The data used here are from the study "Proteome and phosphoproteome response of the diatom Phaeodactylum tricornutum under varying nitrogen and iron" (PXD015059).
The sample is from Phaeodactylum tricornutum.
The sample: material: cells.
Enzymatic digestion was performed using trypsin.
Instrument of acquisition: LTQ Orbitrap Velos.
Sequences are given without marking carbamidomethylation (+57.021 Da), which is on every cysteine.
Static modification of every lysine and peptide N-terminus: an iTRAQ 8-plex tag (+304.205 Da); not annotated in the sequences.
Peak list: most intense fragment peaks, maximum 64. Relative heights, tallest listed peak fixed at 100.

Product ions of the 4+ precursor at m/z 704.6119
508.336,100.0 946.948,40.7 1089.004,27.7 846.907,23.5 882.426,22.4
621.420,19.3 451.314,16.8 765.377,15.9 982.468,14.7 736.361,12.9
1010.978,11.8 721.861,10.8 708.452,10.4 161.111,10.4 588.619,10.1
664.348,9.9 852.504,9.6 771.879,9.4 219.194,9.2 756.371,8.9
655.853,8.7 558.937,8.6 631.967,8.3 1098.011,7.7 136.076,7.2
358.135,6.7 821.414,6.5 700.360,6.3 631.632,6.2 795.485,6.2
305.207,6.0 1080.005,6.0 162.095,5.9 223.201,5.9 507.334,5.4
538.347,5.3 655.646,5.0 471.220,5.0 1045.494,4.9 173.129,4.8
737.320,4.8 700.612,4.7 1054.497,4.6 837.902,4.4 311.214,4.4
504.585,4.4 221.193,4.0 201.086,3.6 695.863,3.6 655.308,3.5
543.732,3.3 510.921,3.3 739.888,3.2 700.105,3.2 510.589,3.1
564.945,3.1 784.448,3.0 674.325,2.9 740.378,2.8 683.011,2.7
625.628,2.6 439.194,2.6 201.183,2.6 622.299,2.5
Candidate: SDDDSAKDSYAEAGSSLGK, confident, 99%
Elemental formula: C97[13C]21H191N30[15N]3O45
Monoisotopic mass: 2814.4287 Da
Precursor mass error: -3.6 ppm
Matched intensity: 69%
Bonds covered: 14 of 18
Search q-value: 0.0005
Species: Phaeodactylum tricornutum
Observed mass: 2814.418 Da
Order taken from the database: S1-D3, S5-K7
Fragment annotation: Y immonium = 136.076 | int. AE = 201.086 | y3++ = 311.214 | y1 = 451.314 | y2 = 508.336 | y3 = 621.420 | b3 = 622.299 | b7++ = 664.348 | precursor-H2O++++ = 700.105 | precursor-NH3++++ = 700.360 | precursor-NH3++++ isotope = 700.612 | y4 = 708.452 | b8++ = 721.861 | y12-NH3++ = 736.361 | b4 = 737.320 | b9-H2O++ = 756.371 | b9++ = 765.377 | y5 = 795.485 | b10-H2O++ = 837.902 | b10++ = 846.907 | y6 = 852.504 | b11++ = 882.426 | b12++ = 946.948 | b13++ = 982.468 | b14++ = 1010.978 | b15-H2O++ = 1045.494 | b15++ = 1054.497 | b16-H2O++ = 1089.004 | b16++ = 1098.011